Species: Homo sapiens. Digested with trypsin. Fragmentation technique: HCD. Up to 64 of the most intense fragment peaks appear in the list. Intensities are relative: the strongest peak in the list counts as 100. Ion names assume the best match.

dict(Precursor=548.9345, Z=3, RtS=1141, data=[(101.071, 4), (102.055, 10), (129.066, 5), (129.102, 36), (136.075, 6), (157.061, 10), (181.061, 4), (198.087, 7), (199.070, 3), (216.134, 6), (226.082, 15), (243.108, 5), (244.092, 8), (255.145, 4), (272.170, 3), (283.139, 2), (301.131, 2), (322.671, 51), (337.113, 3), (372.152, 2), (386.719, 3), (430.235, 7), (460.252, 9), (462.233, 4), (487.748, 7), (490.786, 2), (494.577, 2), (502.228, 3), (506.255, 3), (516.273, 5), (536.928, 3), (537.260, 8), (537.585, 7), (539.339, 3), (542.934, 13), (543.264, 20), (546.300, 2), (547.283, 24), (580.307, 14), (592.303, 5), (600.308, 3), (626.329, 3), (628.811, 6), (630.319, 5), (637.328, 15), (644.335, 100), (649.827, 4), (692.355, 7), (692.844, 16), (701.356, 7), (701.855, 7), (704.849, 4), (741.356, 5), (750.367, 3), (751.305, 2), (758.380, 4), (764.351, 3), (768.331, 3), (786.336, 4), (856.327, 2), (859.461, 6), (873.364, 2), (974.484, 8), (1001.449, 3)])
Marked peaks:
  272.170 y2 +PR
  460.252 y4 +ST
  547.283 y5 +S
  644.335 y6 +P
  322.671 y6 2+
  386.719 y7 2+ +K
  859.461 y8 +S
  430.235 y8 2+
  974.484 y9 +D
  487.748 y9 2+
  580.307 y11 2+ +GK
  637.328 y12 2+ +N
  701.356 y13 2+ +Q
  758.380 y14 2+ +N
  244.092 b2 +(ac)-SN
  372.152 b3 +Q
  786.336 b7
  873.364 b8 +S
  255.145 y2-NH3
  626.329 y6-H2O
  628.811 y12-NH3 2+
  692.355 y13-H2O 2+
  692.844 y13-NH3 2+
  226.082 b2-H2O
  768.331 b7-H2O
  102.055 a1
  542.934 prec-H2O 3+
  543.264 prec-NH3 3+
  216.134 int. SK
  243.108 int. NQ
  101.071 imm(Q)
  701.855 y13 2+ iso1
Proposed sequence: (ac)-SNQNGKDSKPSSTPR
Probability: 0.99
PTMs: acetylation on the N-terminus; Calculated monoisotopic mass: 1643.7863 Da; Precursor error: -2.8 ppm; Matched intensity: 71%; Source protein: Nucleophosmin (NPM1, P06748); Protein positions: 207-221; Protein's organism: Homo sapiens; Order not shown by the fragments: G5-K6, S12-T13, P14-R15